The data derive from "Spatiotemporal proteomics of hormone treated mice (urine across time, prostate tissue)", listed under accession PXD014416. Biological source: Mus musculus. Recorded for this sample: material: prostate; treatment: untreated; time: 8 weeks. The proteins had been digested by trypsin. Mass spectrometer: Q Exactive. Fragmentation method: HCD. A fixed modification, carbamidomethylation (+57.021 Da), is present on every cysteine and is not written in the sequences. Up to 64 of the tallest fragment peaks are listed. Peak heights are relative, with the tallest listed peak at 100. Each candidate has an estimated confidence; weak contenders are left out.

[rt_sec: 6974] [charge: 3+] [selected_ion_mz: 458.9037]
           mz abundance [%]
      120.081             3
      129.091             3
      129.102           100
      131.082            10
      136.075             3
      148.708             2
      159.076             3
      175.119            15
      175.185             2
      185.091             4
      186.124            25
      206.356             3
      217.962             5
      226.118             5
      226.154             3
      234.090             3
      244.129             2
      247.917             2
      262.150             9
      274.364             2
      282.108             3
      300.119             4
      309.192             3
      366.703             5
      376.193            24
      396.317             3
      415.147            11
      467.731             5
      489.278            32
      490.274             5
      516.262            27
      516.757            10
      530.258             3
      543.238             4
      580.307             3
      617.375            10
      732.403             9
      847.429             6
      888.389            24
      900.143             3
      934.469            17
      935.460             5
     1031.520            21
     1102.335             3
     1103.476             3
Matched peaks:
mz,ion
131.082,a2
159.076,b2
175.119,y1
185.091,internal PS
186.124,internal GK
226.154,internal KP
244.129,internal DK
262.150,y2
282.108,internal PSD-18
300.119,internal PSD
309.192,y5^2
366.703,y6^2
376.193,y3
415.147,internal PSDD
467.731,y8^2
489.278,y4
516.262,y9^2
543.238,internal PSDDK
580.307,y10^2
617.375,y5
732.403,y6
847.429,y7
934.469,y8
1031.520,y9
Putative IDs: {"ASGKPSDDKLNSR": 0.99}
PTMs: none | Molecular formula: C55H95N19O22 | Calculated monoisotopic mass: 1373.6899 Da | Explained intensity: 57% | Protein: Protein-glutamine gamma-glutamyltransferase 4 (Tgm4, Q8BZH1) | Neutral mass: 1373.689 Da